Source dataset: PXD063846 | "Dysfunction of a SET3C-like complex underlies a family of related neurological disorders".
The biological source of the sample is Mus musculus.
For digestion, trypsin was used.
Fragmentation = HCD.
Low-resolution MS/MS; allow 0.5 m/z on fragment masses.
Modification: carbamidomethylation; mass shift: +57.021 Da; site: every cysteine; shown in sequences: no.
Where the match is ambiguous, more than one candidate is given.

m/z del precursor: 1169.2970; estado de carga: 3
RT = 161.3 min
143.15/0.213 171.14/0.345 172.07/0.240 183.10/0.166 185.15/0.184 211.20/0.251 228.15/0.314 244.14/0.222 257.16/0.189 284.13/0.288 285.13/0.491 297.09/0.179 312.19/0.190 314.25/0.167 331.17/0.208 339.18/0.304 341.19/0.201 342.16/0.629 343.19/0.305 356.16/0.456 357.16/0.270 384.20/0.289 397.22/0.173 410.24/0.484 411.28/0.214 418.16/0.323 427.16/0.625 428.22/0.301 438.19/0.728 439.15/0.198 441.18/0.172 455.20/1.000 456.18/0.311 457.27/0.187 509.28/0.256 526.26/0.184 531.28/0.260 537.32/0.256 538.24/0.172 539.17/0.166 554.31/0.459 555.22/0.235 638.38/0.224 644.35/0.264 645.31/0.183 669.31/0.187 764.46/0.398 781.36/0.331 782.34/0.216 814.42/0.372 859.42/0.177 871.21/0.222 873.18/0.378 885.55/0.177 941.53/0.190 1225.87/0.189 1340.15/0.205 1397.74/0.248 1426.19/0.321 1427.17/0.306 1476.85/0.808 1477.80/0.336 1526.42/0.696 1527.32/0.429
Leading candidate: AVGNIVTGDDIQTQVILNCSALQ[Deamidated]SLLHLLSSPK
Confidence in the match: possible, 45%
Runners-up: AVGNIVTGDDIQTQVILN[Deamidated]CSALQSLLHLLSSPK, unlikely, 25%; AVGNIVTGDDIQTQVILNCSALQSLLHLLSSPK with an M+1 precursor, unlikely, 5%
Precursor neutral mass: 3504.869 Da
Fragment assignments, assuming the first: a2 143.15; b2 171.14; b3 228.15; y2 244.14; y3-NH3 or a4 314.25; y3 331.17; b4 342.16; y4 418.16; b5-NH3 438.19; b5-NH3 M+1 439.15; b5 455.20; b5 M+1 456.18; y5 531.28; b6-NH3 537.32; b6 554.31; b7-NH3 638.38; y6 644.35; y7-NH3 764.46; y7 781.36; y7 M+1 782.34; y17++ 941.53; y24++ 1340.15; y25++ 1397.74; y26++ 1426.19; y27++ 1476.85; y28++ 1526.42